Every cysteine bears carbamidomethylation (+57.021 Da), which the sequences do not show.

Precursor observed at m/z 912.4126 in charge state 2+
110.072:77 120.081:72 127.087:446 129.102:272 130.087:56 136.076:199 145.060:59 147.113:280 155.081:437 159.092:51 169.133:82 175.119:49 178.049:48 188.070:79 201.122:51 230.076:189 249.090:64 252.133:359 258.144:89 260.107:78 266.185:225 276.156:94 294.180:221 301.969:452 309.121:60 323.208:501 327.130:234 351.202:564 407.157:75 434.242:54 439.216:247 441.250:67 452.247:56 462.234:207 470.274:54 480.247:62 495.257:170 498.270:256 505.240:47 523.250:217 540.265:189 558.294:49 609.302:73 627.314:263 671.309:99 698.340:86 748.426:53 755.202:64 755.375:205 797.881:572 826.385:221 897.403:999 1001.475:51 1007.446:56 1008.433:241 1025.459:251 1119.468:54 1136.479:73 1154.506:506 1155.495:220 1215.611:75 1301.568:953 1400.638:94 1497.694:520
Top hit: [Carbamyl]-EGPPVFEQPEMTYEK (85%); alternatively anything else (15%)
PTMs: carbamylation on the N-terminus; Molecular formula: C81H118N18O28S; Theoretical neutral mass: 1822.8084 Da; Explained intensity: 71%; Cleavages seen: 13 of 14; Neutral mass: 1822.811 Da; Stretches of unproven order: P9-E10
Marked peaks:
y1 147.113
y2 276.156
y3 439.216
y4 540.265
y5 671.309
y7 897.403
y8 1025.459
y9 1154.506
y10 1301.568
y11 1400.638
y12 1497.694
y13++ 797.881
y14++ 826.385
b2 230.076
b3 327.130
b5 523.250
y1-H2O 129.102
y1-NH3 130.087
y2-H2O 258.144
y8-NH3 1008.433
b3-H2O 309.121
b5-H2O 505.240
b9-NH3 1007.446
b10-NH3 1136.479
a1 145.060
a5 495.257
GP-CO internal 127.087
GP internal 155.081
GPP internal 252.133
PPV internal 294.180
GPPV internal 351.202
PPVF internal 441.250
imm(F) 120.081
imm(Y) 136.076

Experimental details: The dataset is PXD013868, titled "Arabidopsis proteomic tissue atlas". The origin of the sample is Arabidopsis thaliana. Sample conditions: strain: Columbia-0; genotype: wild type. The digestion used trypsin. MS instrument: Q Exactive HF | fragmentation: HCD.